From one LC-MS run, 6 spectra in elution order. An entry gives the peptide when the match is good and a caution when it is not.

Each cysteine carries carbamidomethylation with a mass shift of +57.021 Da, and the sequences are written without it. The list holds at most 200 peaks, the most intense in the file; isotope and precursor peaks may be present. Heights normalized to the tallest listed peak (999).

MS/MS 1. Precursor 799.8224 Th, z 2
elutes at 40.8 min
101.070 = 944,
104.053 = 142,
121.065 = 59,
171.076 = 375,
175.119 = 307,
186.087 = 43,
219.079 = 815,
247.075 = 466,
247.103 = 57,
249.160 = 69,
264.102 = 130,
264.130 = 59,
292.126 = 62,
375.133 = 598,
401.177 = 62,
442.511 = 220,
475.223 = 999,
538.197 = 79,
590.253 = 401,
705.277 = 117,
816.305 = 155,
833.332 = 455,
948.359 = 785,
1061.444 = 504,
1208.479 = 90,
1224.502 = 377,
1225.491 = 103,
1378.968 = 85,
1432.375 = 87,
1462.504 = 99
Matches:
- DMQYIDQDN[Deamidated]GNER | 0.99
Precursor error: -0.8 ppm
Share of listed intensity explained: 83%
Bonds covered: 9 of 12
Measured neutral mass: 1597.630 Da
Order not fixed by the main ion series: D1-M2, G10-E12
What each peak is: 175.119 (y1) | 475.223 (y4) | 590.253 (y5) | 705.277 (y6) | 833.332 (y7) | 948.359 (y8) | 1061.444 (y9) | 1224.502 (y10) | 247.075 (b2) | 375.133 (b3) | 538.197 (b4) | 401.177 (y3-NH3) | 816.305 (y7-NH3) | 219.079 (a2) | 292.126 (QY internal) | 101.070 (immonium Q) | 104.053 (immonium M)

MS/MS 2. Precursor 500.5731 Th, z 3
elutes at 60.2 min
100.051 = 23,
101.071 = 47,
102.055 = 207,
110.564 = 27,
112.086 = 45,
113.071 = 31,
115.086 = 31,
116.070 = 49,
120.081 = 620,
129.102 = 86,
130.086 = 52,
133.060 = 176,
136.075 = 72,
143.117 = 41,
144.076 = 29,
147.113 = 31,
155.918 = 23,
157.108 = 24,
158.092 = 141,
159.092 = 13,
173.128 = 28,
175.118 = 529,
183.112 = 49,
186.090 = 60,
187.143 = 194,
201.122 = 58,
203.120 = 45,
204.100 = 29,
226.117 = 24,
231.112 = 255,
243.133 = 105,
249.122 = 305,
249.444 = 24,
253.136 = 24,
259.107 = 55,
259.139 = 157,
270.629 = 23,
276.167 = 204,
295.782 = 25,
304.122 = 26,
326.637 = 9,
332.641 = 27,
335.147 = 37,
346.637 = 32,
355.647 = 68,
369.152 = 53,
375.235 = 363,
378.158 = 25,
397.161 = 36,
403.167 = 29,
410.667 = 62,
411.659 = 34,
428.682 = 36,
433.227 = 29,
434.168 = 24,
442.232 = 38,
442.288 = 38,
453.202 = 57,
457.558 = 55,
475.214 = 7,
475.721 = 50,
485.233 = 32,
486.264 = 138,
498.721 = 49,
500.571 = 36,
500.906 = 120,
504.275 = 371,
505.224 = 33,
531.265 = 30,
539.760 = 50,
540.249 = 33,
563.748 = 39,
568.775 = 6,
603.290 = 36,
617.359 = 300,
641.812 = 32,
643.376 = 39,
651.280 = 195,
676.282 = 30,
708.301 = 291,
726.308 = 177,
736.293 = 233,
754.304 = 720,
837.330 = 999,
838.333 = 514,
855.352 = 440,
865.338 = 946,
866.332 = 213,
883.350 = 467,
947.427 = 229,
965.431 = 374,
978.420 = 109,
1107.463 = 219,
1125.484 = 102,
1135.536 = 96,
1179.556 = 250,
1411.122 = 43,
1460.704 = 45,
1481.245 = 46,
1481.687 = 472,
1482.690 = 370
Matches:
- EFTIPAGELEVTR, carrying a calcium ion in place of two protons (+37.947 Da) at an undetermined site | 0.90
Measured neutral mass: 1498.697 Da
What each peak is: 175.118 (y1) | 276.167 (y2) | 375.235 (y3) | 504.275 (y4) | 617.359 (y5) | 486.264 (y9++) | 754.304 (b7) | 883.350 (b8) | 1125.484 (b10) | 157.108 (y1-H2O) | 158.092 (y1-NH3) | 259.139 (y2-NH3) | 736.293 (b7-H2O) | 865.338 (b8-H2O) | 978.420 (b9-H2O) | 1107.463 (b10-H2O) | 726.308 (a7) | 855.352 (a8) | 500.571 (precursor+++) | 173.128 (VT-CO internal) | 183.112 (VT-H2O internal) | 201.122 (VT internal) | 226.117 (PAG internal) | 231.112 (FT-H2O internal) | 243.133 (EL internal) | 249.122 (FT internal) | 102.055 (immonium E) | 112.086 (immonium R-NH3) | 120.081 (immonium F)

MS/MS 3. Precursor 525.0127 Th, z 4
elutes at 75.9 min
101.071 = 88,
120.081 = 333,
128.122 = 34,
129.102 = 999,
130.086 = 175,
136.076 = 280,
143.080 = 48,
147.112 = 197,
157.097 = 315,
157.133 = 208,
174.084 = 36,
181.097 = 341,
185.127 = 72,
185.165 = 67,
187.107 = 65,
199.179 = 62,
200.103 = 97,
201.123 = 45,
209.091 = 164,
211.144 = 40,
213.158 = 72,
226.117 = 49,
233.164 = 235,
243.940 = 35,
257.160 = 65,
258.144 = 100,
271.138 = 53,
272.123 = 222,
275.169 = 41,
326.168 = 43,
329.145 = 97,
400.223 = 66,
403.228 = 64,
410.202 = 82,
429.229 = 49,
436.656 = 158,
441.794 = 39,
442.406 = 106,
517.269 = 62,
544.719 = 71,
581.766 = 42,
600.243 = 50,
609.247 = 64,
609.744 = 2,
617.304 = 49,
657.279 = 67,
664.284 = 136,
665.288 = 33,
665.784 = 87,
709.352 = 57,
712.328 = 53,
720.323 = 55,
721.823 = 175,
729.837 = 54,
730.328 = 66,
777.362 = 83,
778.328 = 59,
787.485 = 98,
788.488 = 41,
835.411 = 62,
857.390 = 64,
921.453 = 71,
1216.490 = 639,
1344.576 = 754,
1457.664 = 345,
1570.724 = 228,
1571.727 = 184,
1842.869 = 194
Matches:
- VGVGDVLIGAAAVAADYNGAQK, carrying a calcium ion in place of two protons (+37.947 Da) at an undetermined site | 0.40
Measured neutral mass: 2096.022 Da
What each peak is: 147.112 (y1) | 275.169 (y2) | 403.228 (y4) | 517.269 (y5) | 1344.576 (y14) | 1457.664 (y15) | 835.411 (y17++) | 157.097 (b2) | 130.086 (y1-NH3) | 257.160 (y2-H2O) | 258.144 (y2-NH3) | 600.243 (y12-NH3++) | 664.284 (y14-NH3++) | 720.323 (y15-H2O++) | 777.362 (y16-NH3++) | 410.202 (b5-H2O) | 129.102 (a2) | 143.080 (AA internal) | 185.165 (VL-CO internal) | 200.103 (AQ internal) | 213.158 (VL internal) | 271.138 (GAAA internal) | 272.123 (VGD internal) | 329.145 (GVGD internal) | 101.071 (immonium Q) | 136.076 (immonium Y)

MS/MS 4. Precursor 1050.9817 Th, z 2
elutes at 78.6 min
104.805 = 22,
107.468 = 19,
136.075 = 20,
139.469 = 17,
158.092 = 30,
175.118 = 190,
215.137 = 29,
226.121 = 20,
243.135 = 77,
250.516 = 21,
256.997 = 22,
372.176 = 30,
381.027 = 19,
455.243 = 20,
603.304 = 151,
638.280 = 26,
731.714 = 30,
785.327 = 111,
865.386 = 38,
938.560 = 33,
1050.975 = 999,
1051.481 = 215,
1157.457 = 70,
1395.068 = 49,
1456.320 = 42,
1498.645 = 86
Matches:
- LEELYDEAGDILDEVAER with a sodium ion in place of a proton (+21.982 Da) (unlocalised) | 0.35
Measured neutral mass: 2099.949 Da
What each peak is: 175.118 (y1) | 603.304 (y5) | 865.386 (y15++) | 243.135 (b2) | 372.176 (b3) | 785.327 (b6) | 1157.457 (b10) | 1498.645 (b13) | 158.092 (y1-NH3) | 215.137 (a2) | 1050.975 (precursor++) | 136.075 (immonium Y) | 1051.481 (precursor++ M+1)

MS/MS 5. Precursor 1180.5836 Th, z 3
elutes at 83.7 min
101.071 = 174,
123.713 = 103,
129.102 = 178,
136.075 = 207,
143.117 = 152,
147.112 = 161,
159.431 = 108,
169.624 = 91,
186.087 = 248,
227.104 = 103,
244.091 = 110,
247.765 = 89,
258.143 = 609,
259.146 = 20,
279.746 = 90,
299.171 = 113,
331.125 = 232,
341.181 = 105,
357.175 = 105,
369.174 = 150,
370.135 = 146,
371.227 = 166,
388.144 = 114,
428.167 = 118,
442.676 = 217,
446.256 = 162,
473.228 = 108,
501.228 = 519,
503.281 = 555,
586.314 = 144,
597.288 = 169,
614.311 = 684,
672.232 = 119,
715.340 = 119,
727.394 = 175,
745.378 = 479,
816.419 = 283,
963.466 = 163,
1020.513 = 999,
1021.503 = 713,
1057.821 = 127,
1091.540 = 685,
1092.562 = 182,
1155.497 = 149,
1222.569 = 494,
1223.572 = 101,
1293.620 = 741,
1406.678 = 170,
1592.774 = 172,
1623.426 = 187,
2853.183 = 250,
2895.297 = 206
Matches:
- IDQSGIITGVYSN[Deamidated]GVSNEIGQLAMAGFANQGGLEK | 0.70
- IDQSGIITGVYSNGVSNEIGQLAMAGFANQGGLEK picked at isotope +1 | 0.10
- IDQSGIITGVYSNGVSNEIGQ[Deamidated]LAMAGFANQGGLEK | 0.05
A deamidated peptide is hard to tell from a heavier isotope of the unmodified one.
Measured neutral mass: 3538.729 Da
What each peak is for the leading candidate: 147.112 (y1) | 446.256 (y4) | 503.281 (y5) | 745.378 (y7) | 816.419 (y8) | 1020.513 (y10) | 1091.540 (y11) | 1222.569 (y12) | 1293.620 (y13) | 357.175 (b3) | 501.228 (b5) | 614.311 (b6) | 727.394 (b7) | 1406.678 (b14) | 1592.774 (b16) | 129.102 (y1-H2O) | 258.143 (y2-H2O) | 371.227 (y3-H2O) | 597.288 (b6-NH3) | 586.314 (a6) | 186.087 (GQ internal) | 244.091 (DQ internal) | 299.171 (IGQ internal) | 331.125 (DQS internal) | 388.144 (DQSG internal) | 101.071 (immonium Q) | 136.075 (immonium Y) | 259.146 (y2-H2O M+1) | 1223.572 (y12 M+1)

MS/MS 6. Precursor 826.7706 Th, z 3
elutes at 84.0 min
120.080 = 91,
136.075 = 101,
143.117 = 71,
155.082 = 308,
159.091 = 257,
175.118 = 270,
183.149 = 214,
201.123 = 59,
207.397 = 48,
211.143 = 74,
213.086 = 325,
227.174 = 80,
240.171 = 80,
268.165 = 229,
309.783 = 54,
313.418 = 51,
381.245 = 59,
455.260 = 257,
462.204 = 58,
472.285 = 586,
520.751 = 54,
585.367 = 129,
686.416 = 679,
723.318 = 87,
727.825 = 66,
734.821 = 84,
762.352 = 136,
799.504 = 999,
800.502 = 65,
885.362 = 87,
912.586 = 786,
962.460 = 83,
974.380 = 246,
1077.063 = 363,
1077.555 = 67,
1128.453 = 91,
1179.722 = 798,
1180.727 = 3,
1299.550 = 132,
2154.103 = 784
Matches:
- LPDPNNPDWVEPGIILTIPSLR and a sodium ion in place of a proton (+21.982 Da), position not fixed by the fragments | 0.40
Measured neutral mass: 2477.290 Da
What each peak is: 175.118 (y1) | 472.285 (y4) | 585.367 (y5) | 686.416 (y6) | 799.504 (y7) | 912.586 (y8) | 1179.722 (y11) | 1077.063 (y19++) | 211.143 (b2) | 885.362 (b8) | 1299.550 (b11) | 455.260 (y4-NH3) | 183.149 (a2) | 155.082 (PG internal) | 201.123 (SL internal) | 213.086 (PD internal) | 227.174 (II internal) | 268.165 (PGI internal) | 381.245 (PGII internal) | 159.091 (immonium W) | 800.502 (y7 M+1) | 1180.727 (y11 M+1)

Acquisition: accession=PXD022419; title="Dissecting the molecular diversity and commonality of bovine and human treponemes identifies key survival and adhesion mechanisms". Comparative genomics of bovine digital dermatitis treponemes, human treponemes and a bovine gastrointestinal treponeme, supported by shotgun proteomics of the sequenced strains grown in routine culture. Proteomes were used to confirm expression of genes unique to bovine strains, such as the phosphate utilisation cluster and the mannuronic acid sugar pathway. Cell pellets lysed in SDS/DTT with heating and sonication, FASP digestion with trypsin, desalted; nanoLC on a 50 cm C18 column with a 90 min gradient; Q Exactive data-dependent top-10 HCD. The sample: material: cell pellet. Digestion enzyme: trypsin. The mass spectrometer was Q Exactive.